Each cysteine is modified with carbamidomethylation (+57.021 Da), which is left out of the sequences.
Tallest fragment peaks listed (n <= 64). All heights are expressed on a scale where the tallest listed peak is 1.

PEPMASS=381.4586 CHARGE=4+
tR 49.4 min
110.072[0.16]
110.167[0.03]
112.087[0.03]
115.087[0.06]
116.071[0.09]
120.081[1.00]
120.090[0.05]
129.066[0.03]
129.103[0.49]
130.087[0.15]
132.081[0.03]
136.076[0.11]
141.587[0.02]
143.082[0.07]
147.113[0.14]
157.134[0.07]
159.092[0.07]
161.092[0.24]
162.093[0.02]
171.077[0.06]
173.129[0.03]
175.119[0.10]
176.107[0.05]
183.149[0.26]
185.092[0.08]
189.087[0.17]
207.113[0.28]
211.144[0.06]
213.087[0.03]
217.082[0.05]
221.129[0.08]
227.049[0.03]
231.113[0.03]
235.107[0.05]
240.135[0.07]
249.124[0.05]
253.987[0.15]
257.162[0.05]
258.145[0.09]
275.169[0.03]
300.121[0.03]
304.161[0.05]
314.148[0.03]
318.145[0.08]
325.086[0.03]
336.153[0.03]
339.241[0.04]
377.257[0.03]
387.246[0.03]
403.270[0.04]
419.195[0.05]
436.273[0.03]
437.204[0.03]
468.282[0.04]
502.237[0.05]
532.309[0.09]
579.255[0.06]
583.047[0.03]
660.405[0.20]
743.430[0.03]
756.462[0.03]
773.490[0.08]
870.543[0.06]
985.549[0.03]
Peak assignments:
147.113: y1
275.169: y2
403.270: y3
532.309: y4
660.405: y5
773.490: y6
387.246: y6^2
870.543: y7
189.087: b2
336.153: b3
437.204: b4
129.103: y1-18
130.087: y1-17
257.162: y2-18
258.145: y2-17
756.462: y6-17
171.077: b2-18
318.145: b3-18
419.195: b4-18
161.092: a2
183.149: int(PL-28)
185.092: int(DP-28)
207.113: int(SF-28)
211.144: int(PL)
213.087: int(DP)
217.082: int(TD)
221.129: int(FT-28)
231.113: int(FT-18)
235.107: int(SF)
249.124: int(FT)
339.241: int(PLK)
468.282: int(PLKE)
120.081: immonium F
Match: TSFTTDPLKEKQK
Match probability: 99%
Close rivals: -
Modified residues: none | Mass error: +0.9 ppm | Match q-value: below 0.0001 | Protein's organism: Leishmania tarentolae | Measured neutral mass: 1521.805 Da

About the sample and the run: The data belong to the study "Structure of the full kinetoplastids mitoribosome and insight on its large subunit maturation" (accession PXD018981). The study's record names Leishmania tarentolae and Trypanosoma cruzi cruzi. The protease used was trypsin. Instrument: Q Exactive, HCD.